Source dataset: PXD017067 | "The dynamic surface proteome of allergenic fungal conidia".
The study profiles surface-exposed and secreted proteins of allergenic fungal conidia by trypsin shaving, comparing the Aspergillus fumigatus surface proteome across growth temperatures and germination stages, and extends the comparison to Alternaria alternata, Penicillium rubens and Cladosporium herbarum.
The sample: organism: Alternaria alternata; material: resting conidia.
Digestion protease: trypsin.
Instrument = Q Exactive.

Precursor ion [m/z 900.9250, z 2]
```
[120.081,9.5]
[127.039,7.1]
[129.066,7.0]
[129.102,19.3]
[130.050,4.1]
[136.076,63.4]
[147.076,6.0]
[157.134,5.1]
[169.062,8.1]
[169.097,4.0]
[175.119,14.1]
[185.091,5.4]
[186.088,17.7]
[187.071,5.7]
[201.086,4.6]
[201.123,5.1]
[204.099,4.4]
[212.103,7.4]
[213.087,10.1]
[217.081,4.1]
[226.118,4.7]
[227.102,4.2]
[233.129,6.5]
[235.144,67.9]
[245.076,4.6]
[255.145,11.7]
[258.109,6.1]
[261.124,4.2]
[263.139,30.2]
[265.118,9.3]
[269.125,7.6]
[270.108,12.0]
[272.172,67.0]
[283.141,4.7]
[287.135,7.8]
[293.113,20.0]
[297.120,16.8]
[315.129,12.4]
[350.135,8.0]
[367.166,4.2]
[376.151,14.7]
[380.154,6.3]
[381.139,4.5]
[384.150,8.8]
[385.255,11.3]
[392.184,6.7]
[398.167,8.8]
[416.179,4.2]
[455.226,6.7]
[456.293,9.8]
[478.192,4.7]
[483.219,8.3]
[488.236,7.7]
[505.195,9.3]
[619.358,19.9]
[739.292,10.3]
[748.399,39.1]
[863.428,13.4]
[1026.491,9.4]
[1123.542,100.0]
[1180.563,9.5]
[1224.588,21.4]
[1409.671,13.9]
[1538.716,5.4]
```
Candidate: VYEGQTPYDEYAIPR
Conf.: very strong, 99%
Runners-up: nothing close
Theoretical neutral mass: 1799.8366 Da
Mass error: -0.7 ppm
Cleavages seen: 12 of 14
Measured neutral mass: 1799.835 Da
Specificity: one end was not made by the enzyme
Order not fixed by the main ion series: V1-Y2, G4-Q5
Interpreted peaks:
136.076 immonium Y
169.062 int(EG-H2O)
175.119 y_1
186.088 int(GQ)
187.071 int(EG)
217.081 int(DE-CO)
233.129 int(PY-CO)
235.144 a_2
245.076 int(DE)
255.145 y_2-NH3
261.124 int(PY)
263.139 b_2
265.118 int(YE-CO)
269.125 int(GQT-H2O)
272.172 y_2
287.135 int(GQT)
293.113 int(YE)
297.120 int(EGQ-H2O)
315.129 int(EGQ)
350.135 int(YEG)
376.151 int(PYD)
385.255 y_3
392.184 b_3
416.179 int(EGQT)
456.293 y_4
478.192 int(YEGQ)
505.195 int(PYDE)
619.358 y_5
739.292 int(PYDEYA)
748.399 y_6
863.428 y_7
1026.491 y_8
1123.542 y_9
1224.588 y_10
1409.671 y_12
1538.716 y_13